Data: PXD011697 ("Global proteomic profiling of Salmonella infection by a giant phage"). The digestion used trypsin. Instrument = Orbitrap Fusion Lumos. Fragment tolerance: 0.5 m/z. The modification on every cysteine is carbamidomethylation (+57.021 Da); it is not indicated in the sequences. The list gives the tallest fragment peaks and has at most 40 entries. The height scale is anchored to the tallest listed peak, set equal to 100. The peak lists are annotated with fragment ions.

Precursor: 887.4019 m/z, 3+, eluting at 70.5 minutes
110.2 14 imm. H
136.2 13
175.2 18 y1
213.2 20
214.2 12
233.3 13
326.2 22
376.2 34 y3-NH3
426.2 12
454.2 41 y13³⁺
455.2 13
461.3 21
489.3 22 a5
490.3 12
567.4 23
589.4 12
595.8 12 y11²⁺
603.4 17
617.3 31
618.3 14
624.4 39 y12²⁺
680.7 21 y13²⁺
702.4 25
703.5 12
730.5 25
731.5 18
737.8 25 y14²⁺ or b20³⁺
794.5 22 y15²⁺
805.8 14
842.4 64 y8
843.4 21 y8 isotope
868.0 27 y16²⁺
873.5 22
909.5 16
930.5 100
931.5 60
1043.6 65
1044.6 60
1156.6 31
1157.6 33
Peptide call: GTDNEDFM(+15.99)FLNLGPNHPSAHGAFR
Estimated probability: 90%
PTMs: oxidation on M8 | Elemental formula: C116H166N34O37S | Mass error: -1.3 ppm | Share of listed intensity explained: 33% | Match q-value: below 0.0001 | Order taken from the database: G1-M8, L10-N11, P14-H16, P17-F23